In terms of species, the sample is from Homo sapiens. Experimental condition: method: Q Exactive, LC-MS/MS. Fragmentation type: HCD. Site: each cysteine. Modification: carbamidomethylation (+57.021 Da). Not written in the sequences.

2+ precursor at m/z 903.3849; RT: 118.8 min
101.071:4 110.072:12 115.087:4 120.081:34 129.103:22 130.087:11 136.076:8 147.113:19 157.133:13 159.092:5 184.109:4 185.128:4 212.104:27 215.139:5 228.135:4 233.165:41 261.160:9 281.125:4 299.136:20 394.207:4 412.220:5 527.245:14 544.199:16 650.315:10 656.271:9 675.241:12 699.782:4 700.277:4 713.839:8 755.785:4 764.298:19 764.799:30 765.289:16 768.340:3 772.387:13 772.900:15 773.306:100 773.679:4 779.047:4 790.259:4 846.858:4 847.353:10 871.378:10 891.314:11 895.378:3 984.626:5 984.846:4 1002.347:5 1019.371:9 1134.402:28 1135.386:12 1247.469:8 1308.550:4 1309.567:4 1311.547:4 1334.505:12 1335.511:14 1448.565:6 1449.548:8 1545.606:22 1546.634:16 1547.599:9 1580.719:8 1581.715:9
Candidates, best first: {"LFPNSLDQTDMHGDSE": 0.99}
Modifications: none | Molecular formula: C75H112N20O30S | Error: -1.2 ppm | Backbone bonds with an ion: 11 of 15 | From protein: Calreticulin (CALR, P27797) | Protein positions: 112-127 | Protein's organism: Homo sapiens
Fragment annotation: 544.199 = y5, 675.241 = y6, 790.259 = y7, 891.314 = y8, 1019.371 = y9, 1134.402 = y10, 1247.469 = y11, 1334.505 = y12, 1448.565 = y13, 1545.606 = y14, 773.306 = y14 2+, 846.858 = y15 2+, 261.160 = b2, 1002.347 = y9-NH3, 764.298 = y14-H2O 2+, 764.799 = y14-NH3 2+, 233.165 = a2, 184.109 = int(PN-CO), 212.104 = int(PN), 281.125 = int(PNS-H2O), 299.136 = int(PNS), 412.220 = int(PNSL), 527.245 = int(PNSLD), 101.071 = immonium Q, 110.072 = immonium H, 120.081 = immonium F, 1335.511 = y12 isotope